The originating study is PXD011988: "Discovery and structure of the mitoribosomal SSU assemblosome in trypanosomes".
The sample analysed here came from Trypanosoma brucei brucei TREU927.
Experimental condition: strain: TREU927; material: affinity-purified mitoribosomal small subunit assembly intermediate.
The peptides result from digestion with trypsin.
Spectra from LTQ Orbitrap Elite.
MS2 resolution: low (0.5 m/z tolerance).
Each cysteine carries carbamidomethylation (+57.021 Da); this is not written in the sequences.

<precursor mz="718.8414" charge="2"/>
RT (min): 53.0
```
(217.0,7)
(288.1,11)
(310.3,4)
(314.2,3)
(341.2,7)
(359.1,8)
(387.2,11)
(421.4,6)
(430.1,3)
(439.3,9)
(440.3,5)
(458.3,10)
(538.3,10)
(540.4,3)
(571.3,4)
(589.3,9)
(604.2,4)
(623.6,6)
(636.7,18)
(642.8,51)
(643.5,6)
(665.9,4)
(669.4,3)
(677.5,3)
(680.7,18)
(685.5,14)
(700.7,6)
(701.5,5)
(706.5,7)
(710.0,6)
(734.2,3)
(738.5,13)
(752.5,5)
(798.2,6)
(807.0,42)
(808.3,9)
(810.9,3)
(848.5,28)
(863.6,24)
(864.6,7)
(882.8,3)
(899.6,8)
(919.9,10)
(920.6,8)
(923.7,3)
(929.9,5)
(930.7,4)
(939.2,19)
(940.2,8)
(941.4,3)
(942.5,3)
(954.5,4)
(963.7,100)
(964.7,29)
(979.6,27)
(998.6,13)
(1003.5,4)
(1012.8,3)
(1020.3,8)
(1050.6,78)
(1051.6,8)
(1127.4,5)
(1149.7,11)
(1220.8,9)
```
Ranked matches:
1. TDAVAMYFVEYK - confident
Elemental formula: C67H97N13O20S; Theoretical neutral mass: 1435.6694 Da; Precursor error: -0.8 ppm; Cleavages seen: 9 of 11; From protein: 50S ribosomal protein L17, putative (Tb08.11J15.1100, Q57YI7); Species: Trypanosoma brucei
Matched peaks: 217.0 b2+ | 288.1 b3+ | 310.3 y2+ | 387.2 b4+ | 421.4 y3-H2O+ | 439.3 y3+ | 458.3 b5+ | 538.3 y4+ | 571.3 b6-H2O+ | 589.3 b6+ | 685.5 y5+ | 710.0 parent-H2O++ | 752.5 b7+ | 848.5 y6+ | 979.6 y7+ | 998.6 b9+ | 1050.6 y8+ | 1051.6 y8+ 13C | 1127.4 b10+ | 1149.7 y9+ | 1220.8 y10+